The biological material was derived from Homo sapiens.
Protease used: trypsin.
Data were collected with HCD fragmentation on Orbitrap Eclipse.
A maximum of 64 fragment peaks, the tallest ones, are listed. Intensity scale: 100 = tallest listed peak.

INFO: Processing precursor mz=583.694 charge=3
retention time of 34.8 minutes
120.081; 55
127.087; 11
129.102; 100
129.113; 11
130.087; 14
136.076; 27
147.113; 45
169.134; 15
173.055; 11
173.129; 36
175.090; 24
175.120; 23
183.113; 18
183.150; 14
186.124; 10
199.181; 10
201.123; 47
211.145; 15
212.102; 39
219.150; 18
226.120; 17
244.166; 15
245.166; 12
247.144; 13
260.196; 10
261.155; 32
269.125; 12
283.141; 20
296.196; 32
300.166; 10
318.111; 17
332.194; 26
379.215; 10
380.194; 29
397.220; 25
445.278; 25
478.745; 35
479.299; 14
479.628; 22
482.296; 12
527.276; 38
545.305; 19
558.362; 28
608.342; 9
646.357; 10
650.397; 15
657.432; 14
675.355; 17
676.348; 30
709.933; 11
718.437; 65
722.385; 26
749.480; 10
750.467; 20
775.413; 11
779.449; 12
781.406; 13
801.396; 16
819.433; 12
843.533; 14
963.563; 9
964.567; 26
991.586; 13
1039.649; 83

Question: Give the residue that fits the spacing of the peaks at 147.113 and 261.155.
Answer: Spacing 114.042 -> asparagine (N), residue mass 114.043.

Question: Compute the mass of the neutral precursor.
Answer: Subtract 1.00728 from the m/z and multiply the result by 3: 1748.060 Da.

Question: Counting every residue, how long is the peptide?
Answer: The peptide is 17 residues long.

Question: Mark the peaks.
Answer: y1-H2O 129.102, y1-NH3 130.087, y1 147.113, a2 173.129, b2-H2O 183.113, b2 201.123, y2 261.155, internal PNG 269.125, b3-H2O 296.196, internal NGK 300.166, y3 332.194, internal PNGK 397.220, y4 445.278, internal PVSVV 482.296, y5 558.362, y6 657.432, y14-NH3(2+) 709.933, y14(2+) 718.437, y8 843.533, y10 1039.649

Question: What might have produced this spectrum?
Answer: LSLPNGKPVSVVLLANK [firm]